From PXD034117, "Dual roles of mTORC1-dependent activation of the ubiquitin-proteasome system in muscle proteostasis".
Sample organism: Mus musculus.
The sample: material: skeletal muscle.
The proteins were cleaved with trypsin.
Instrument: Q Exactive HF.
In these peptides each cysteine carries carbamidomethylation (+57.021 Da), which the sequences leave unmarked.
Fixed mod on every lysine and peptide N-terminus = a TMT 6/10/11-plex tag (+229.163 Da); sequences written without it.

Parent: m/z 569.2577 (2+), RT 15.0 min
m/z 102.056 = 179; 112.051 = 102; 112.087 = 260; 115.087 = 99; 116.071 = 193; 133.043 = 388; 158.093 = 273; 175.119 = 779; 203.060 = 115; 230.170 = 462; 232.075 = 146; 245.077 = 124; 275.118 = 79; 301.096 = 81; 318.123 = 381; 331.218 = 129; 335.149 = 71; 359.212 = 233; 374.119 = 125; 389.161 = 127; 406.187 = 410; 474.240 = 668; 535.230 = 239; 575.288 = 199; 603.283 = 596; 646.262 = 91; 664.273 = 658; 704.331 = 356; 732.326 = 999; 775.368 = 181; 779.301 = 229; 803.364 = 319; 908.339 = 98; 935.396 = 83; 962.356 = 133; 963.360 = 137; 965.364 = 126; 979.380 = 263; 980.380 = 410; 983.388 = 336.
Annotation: 175.119 = y1 +R | 335.149 = y2 +C | 406.187 = y3 +A | 535.230 = y4 +E | 664.273 = y5 +E | 779.301 = y6 +D | 359.212 = b1 +E | 474.240 = b2 +D | 603.283 = b3 +E | 732.326 = b4 +E | 803.364 = b5 +A | 158.093 = y1-NH3 | 318.123 = y2-NH3 | 389.161 = y3-NH3 | 646.262 = y5-H2O | 331.218 = a1 | 575.288 = a3 | 704.331 = a4 | 775.368 = a5 | 232.075 = internal AC | 245.077 = internal DE | 374.119 = internal DEE | 102.056 = immonium E | 112.087 = immonium R-NH3 | 133.043 = immonium C(cam) | 230.170 = tag ion
Assignment: EDEEACR (confidence 0.99)
Mods: only the fixed ones
Molecular formula: C41[13C]4H73N12[15N]O19S
Error: +3.3 ppm
Share of listed intensity explained: 79%
Backbone bonds with an ion: 6 of 6
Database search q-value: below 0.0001
Protein match: NAD(P)H pyrophosphatase NUDT13, mitochondrial (Nudt13, Q8JZU0)
Protein positions: 35-41
Protein's organism: Mus musculus